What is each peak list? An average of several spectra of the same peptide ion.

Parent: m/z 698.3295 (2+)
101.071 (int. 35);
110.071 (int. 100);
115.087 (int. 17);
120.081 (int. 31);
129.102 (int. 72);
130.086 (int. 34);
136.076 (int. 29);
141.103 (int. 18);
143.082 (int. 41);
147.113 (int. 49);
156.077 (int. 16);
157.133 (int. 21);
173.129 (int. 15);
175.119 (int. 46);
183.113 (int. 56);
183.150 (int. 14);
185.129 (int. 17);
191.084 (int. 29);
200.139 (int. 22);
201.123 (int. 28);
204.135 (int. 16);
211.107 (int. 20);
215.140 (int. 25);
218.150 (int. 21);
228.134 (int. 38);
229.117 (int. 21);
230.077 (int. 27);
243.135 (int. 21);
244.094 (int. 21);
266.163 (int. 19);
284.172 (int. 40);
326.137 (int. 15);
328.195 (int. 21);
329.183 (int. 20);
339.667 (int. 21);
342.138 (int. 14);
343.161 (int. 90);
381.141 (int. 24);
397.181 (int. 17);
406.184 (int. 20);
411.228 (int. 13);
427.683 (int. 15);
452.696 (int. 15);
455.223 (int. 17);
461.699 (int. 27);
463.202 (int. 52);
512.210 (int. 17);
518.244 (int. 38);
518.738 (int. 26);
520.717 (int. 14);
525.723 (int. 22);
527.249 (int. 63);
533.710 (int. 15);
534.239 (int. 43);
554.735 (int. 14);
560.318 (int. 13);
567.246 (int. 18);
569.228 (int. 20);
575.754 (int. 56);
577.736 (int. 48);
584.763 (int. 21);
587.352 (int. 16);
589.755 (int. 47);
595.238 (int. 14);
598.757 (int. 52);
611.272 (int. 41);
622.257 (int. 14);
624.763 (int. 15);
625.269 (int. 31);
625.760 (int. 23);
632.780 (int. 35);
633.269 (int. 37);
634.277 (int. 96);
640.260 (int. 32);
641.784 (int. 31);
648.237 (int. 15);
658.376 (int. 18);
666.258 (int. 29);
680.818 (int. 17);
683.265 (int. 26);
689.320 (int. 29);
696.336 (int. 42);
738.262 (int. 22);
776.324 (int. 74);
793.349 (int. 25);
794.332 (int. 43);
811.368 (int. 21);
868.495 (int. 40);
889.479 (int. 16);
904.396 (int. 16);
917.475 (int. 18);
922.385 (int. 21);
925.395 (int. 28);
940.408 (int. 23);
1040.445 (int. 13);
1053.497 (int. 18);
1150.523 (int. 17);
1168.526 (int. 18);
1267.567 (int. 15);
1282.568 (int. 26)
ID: LNDLEDALQQAK, carrying a potassium ion in place of a proton (+37.956 Da) at an undetermined site, probability 99%
Labelled peaks: 101.071 -> imm Q, 129.102 -> y1-18, 130.086 -> y1-17, 147.113 -> y1, 200.139 -> a2, 201.123 -> y2-17, 211.107 -> b2-17, 218.150 -> y2, 228.134 -> b2, 326.137 -> b3-17, 328.195 -> y3-18, 329.183 -> y3-17, 343.161 -> b3, 397.181 -> y7-18^2, 406.184 -> y7^2, 461.699 -> y8-18^2, 518.244 -> y9-18^2, 518.738 -> y9-17^2, 527.249 -> y9^2, 575.754 -> y10-18^2, 584.763 -> y10^2, 587.352 -> y5, 632.780 -> y11-18^2, 633.269 -> y11-17^2, 641.784 -> y11^2, 658.376 -> y6, 689.320 -> precursor-18^2, 738.262 -> b6, 793.349 -> y7-18, 794.332 -> y7-17, 811.368 -> y7, 904.396 -> b8-18, 922.385 -> b8, 940.408 -> y8, 1053.497 -> y9, 1150.523 -> y10-18, 1168.526 -> y10, 1282.568 -> y11

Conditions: Origin (species): Escherichia coli. Peptides were fragmented with HCD.